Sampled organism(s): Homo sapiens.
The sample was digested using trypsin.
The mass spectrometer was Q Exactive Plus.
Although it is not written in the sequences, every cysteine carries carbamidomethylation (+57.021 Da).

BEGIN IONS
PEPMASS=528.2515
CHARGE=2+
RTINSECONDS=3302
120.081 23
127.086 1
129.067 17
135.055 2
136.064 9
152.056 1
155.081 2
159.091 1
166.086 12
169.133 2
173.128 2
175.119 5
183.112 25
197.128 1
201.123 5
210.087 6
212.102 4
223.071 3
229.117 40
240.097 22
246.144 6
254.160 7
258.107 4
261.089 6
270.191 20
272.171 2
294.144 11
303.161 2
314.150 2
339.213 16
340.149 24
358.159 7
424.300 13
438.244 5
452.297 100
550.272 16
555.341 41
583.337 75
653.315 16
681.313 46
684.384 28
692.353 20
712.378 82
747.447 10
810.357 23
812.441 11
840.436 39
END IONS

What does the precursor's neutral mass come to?
Subtract 1.00728 from the m/z and multiply the result by 2: 1054.488 Da.

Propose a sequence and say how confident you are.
{"RLS[Phospho]LMEQV": "very high, 99%"}

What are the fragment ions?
[(229.117, "y2-NH3"), (240.097, "int. EQ-H2O"), (246.144, "y2"), (258.107, "int. EQ"), (261.089, "int. ME"), (270.191, "b2"), (339.213, "b3-H3PO4"), (358.159, "y3-NH3"), (452.297, "b4-H3PO4"), (550.272, "b4"), (583.337, "b5-H3PO4"), (653.315, "a5"), (681.313, "b5"), (712.378, "b6-H3PO4"), (810.357, "b6"), (840.436, "b7-H3PO4")]

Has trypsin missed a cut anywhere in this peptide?
1 skipped, after R1.

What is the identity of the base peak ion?
m/z 452.297 is due to b4-H3PO4, that is, the first 4 residues (RLSL), charge 1+ after loss of phosphoric acid.

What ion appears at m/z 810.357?
mz=810.357; ion=b6; description=the first 6 residues (RLSLME), charge 1+

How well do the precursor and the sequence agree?
Computed m/z 528.2514, giving +0.2 ppm error.